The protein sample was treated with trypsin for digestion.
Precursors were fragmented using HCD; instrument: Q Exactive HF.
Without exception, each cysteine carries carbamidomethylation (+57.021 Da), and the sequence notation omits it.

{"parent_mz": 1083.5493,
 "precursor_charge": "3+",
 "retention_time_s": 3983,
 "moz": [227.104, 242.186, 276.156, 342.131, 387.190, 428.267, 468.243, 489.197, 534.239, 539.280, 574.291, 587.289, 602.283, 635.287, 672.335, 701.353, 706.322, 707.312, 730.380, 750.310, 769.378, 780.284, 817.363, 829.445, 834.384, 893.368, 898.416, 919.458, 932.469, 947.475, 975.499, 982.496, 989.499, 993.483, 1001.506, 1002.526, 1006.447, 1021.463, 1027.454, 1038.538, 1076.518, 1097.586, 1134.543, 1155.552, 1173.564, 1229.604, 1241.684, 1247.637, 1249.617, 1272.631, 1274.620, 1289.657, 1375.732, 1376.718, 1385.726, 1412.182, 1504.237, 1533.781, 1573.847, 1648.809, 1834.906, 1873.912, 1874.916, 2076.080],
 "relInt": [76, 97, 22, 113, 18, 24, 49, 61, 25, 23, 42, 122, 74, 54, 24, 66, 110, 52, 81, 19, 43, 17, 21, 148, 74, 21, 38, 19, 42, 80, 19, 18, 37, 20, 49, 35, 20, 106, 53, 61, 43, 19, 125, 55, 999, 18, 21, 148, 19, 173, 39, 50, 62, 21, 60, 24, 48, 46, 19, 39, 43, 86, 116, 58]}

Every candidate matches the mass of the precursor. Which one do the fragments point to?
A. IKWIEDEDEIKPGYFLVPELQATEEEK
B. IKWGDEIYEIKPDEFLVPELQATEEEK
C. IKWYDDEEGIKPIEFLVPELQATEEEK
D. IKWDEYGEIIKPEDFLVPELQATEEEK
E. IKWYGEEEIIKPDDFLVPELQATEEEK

D, sequence IKWDEYGEIIKPEDFLVPELQATEEEK. The b and y ions that match come to 18 for A, 22 for B, 17 for C, 24 for D and 17 for E.

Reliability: 99%
Fragment ions: 227.104 -> internal-PE, 242.186 -> b2, 276.156 -> y2, 342.131 -> internal-PED, 387.190 -> y3-H2O, 428.267 -> b3, 468.243 -> internal-PELQ, 489.197 -> internal-PEDF, 534.239 -> y4, 539.280 -> internal-PELQA, 587.289 -> y10++, 602.283 -> internal-PEDFL, 635.287 -> y5, 672.335 -> b5, 701.353 -> internal-PEDFLV, 706.322 -> y6, 817.363 -> y7-NH3, 834.384 -> y7, 932.469 -> b15++, 947.475 -> y8, 1001.506 -> y17++, 1021.463 -> b8, 1038.538 -> b17++, 1076.518 -> y9, 1134.543 -> b9, 1155.552 -> y10-H2O, 1173.564 -> y10, 1229.604 -> b10-H2O, 1247.637 -> b10, 1272.631 -> y11, 1375.732 -> b11, 1385.726 -> y12, 1504.237 -> y25++, 1873.912 -> y16, 1874.916 -> y16 13C, 2076.080 -> b17